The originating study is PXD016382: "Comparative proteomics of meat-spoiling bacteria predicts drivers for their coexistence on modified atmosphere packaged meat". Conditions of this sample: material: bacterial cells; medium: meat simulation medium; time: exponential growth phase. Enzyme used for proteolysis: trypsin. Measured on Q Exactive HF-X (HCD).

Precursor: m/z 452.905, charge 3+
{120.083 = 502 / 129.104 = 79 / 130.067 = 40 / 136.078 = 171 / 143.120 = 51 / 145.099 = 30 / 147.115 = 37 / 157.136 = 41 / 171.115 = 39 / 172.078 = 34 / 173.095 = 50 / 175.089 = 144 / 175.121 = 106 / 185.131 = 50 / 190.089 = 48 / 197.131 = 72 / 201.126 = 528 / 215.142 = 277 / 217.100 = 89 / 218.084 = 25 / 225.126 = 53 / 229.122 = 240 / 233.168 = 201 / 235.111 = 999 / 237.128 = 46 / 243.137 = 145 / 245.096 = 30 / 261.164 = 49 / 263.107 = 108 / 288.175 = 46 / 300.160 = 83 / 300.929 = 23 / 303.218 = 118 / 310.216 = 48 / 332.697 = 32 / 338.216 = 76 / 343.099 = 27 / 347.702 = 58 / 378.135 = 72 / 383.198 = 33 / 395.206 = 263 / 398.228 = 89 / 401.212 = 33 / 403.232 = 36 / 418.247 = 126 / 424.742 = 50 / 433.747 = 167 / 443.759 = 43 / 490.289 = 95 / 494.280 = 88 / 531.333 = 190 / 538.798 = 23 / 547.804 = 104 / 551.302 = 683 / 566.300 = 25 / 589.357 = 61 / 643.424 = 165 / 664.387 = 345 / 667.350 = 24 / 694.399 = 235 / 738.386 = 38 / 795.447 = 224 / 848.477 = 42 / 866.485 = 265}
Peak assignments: y1 (147.115); y2 (303.218); y3 (418.247); y4 (531.333); y5 (694.399); y5 2+ (347.702); y6 (795.447); y6 2+ (398.228); y7 (866.485); y7 2+ (433.747); y8 2+ (490.289); y9 2+ (547.804); b2 (263.107); b3 (378.135); y1-H2O (129.104); y7-H2O (848.477); y7-H2O 2+ (424.742); y9-H2O 2+ (538.798); b2-H2O (245.096); a2 (235.111); int(AT-CO) (145.099); int(IA-CO) (157.136); int(AT) (173.095); int(IA) (185.131); int(DI-CO) (201.126); int(DI) (229.122); int(DIA) (300.160); int(DIAT) (401.212); immonium F (120.083); immonium Y (136.078)
Shortlist:
- DFDIATYIDRK: 99%
Modified residues: none
Formula: C61H93N15O20
Monoisotopic mass: 1355.6721 Da
Explained intensity: 58%
Cleavages seen: 9 of 10
Observed mass: 1355.693 Da
Order taken from the database: D1-F2